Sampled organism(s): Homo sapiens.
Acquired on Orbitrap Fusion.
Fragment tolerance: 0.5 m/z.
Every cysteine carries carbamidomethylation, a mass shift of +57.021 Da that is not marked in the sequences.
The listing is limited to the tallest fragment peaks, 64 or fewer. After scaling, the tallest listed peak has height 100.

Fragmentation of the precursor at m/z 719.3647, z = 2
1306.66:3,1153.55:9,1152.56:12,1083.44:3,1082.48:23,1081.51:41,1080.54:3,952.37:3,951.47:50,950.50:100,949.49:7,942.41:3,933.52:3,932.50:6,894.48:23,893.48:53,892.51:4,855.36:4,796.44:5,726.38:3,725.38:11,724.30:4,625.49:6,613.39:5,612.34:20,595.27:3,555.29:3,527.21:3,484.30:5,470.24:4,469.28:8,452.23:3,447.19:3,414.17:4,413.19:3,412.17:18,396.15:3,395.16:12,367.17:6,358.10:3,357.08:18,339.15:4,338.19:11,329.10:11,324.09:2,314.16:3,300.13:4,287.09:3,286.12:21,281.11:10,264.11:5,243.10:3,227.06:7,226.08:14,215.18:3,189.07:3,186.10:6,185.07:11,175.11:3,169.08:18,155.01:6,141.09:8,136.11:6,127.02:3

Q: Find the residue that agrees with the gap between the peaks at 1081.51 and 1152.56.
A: Peak-to-peak difference 71.05; matches alanine (A), residue mass 71.04.

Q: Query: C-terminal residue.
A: R, that is, arginine.

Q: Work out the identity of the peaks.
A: y10+ = 950.50 | y9+ = 893.48 | y10+ 13C = 951.47 | y11+ = 1081.51 | y11+ 13C = 1082.48 | y9+ 13C = 894.48 | b3+ = 286.12 | y6+ = 612.34 | b4+ = 357.08 | y12+ = 1152.56 | y7+ = 725.38 | a4+ = 329.10 | y1+ = 185.07 | y12+ 13C = 1153.55 | y13++ = 625.49 | y10-H2O+ = 932.50 | y8+ = 796.44 | y6+ 13C = 613.39 | y4+ = 484.30 | a10+ = 855.36 | y2+ = 314.16 | y7+ 13C = 726.38 | b4+ 13C = 358.10 | y14+ = 1306.66 | y5+ = 555.29 | y9++ = 447.19 | y6-NH3+ = 595.27 | b2+ = 189.07 | b6-H2O+ = 527.21

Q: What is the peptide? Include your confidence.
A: MGPAMGPALGAGIER[+10.0083] [99%]